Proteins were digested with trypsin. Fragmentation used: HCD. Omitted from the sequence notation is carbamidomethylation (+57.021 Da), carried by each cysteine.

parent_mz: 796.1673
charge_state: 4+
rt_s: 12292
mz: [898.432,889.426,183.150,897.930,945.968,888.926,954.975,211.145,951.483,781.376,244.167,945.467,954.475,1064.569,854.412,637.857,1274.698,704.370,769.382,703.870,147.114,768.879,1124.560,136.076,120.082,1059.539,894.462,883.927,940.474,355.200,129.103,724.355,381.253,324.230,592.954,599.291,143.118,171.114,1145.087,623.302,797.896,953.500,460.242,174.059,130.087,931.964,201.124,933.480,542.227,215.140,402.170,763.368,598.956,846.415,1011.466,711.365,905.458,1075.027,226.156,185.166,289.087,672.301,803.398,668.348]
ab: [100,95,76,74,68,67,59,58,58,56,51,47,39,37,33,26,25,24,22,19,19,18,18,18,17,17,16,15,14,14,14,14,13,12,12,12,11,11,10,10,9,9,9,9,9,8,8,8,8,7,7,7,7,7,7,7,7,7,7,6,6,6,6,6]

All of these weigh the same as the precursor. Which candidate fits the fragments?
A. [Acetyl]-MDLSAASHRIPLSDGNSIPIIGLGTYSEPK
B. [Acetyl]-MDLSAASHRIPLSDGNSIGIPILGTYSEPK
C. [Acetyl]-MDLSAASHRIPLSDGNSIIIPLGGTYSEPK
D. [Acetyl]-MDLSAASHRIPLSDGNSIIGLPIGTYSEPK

Option A. Matched b and y fragment ions: 23 for A, 20 for B, 20 for C and 20 for D.

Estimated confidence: almost certain
Ions assigned: 129.103 y1-H2O, 130.087 y1-NH3, 136.076 imm. Y, 143.118 int(IG-CO), 147.114 y1, 171.114 int(IG), 174.059 b1, 183.150 int(IP-CO), 201.124 int(LS), 211.145 int(IP), 226.156 y2-H2O, 244.167 y2, 289.087 b2, 324.230 int(IPL), 355.200 y3-H2O, 381.253 int(PIIG), 402.170 b3, 460.242 y4, 542.227 b5-H2O, 598.956 b17+++, 599.291 b17+++ isotope, 623.302 y5, 637.857 y12++, 711.365 b13++, 724.355 y6, 763.368 y7-H2O, 768.879 b14++, 769.382 b14++ isotope, 781.376 y7, 854.412 b16++, 888.926 b17-H2O++, 889.426 b17-NH3++, 894.462 y8, 897.930 b17++, 898.432 b17++ isotope, 933.480 y9-H2O, 945.467 b18-H2O++, 945.968 b18-NH3++, 951.483 y9, 954.475 b18++, 954.975 b18++ isotope, 1011.466 b9, 1059.539 b20++, 1064.569 y10, 1124.560 b10, 1274.698 y12